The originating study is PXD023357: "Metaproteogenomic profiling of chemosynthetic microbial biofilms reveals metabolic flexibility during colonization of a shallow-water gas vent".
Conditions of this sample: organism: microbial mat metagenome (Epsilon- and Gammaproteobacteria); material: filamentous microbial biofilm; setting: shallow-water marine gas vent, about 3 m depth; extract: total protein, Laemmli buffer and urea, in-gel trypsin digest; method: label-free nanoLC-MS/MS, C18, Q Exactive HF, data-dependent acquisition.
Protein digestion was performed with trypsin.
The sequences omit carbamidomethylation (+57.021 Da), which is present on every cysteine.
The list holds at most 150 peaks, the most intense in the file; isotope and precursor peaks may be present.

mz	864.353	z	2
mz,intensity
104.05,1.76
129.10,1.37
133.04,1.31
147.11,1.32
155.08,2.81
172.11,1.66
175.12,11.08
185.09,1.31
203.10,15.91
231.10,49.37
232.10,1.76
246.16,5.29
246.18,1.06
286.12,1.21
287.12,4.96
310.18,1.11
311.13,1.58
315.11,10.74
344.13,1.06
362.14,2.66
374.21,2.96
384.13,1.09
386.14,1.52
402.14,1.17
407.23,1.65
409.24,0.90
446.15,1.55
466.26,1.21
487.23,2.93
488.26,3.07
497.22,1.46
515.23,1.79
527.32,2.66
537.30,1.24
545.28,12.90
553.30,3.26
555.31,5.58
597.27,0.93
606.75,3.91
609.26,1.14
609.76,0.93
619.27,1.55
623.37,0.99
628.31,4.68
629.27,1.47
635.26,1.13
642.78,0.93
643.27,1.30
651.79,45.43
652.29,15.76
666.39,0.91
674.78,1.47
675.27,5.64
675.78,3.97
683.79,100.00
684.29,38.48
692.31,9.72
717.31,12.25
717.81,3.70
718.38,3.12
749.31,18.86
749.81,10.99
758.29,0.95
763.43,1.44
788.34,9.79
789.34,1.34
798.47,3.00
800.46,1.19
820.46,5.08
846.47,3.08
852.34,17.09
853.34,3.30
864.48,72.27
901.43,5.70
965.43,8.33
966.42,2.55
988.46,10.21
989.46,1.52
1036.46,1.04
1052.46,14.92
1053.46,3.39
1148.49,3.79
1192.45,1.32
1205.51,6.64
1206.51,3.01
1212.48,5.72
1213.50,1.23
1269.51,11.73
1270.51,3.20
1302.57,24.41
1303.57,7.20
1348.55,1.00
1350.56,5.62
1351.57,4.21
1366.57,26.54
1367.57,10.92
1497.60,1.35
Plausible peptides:
* TEMPGCSLCM[Oxidation]GNQAR (confident, 99%)
PTMs: oxidation on M10; Elemental formula: C65H110N22O25S4; Share of listed intensity explained: 79%; Backbone bonds with an ion: 13 of 14; Measured neutral mass: 1726.691 Da; Residues whose order the peaks leave open: T1-E2
Annotated peaks: 175.12 = y1+, 246.16 = y2+, 374.21 = y3+, 488.26 = y4+, 545.28 = y5+, 692.31 = y6+, 852.34 = y7+, 965.43 = y8+, 1052.46 = y9+, 1212.48 = y10+, 606.75 = y10++, 1269.51 = y11+, 635.26 = y11++, 1366.57 = y12+, 683.79 = y12++, 1497.60 = y13+, 749.31 = y13++, 231.10 = b2+, 362.14 = b3+, 628.31 = y6-CH4SO+, 788.34 = y7-CH4SO+, 901.43 = y8-CH4SO+, 988.46 = y9-CH4SO+, 1148.49 = y10-CH4SO+, 1205.51 = y11-CH4SO+, 1302.57 = y12-CH4SO+, 1348.55 = y12-H2O+, 651.79 = y12-CH4SO++, 674.78 = y12-H2O++, 675.27 = y12-NH3++, 717.31 = y13-CH4SO++, 344.13 = b3-H2O+, 203.10 = a2+, 155.08 = int PG, 286.12 = int MPG, 315.11 = int PGC, 402.14 = int PGCS, 446.15 = int MPGC, 515.23 = int PGCSL, 104.05 = imm M, 133.04 = imm C(cam), 232.10 = b2+ M+1, 652.29 = y12-CH4SO++ M+1, 684.29 = y12++ M+1, 717.81 = y13-CH4SO++ M+1, 749.81 = y13++ M+1, 789.34 = y7-CH4SO+ M+1, 853.34 = y7+ M+1, 966.42 = y8+ M+1, 989.46 = y9-CH4SO+ M+1, 1053.46 = y9+ M+1, 1206.51 = y11-CH4SO+ M+1, 1270.51 = y11+ M+1, 1303.57 = y12-CH4SO+ M+1, 1367.57 = y12+ M+1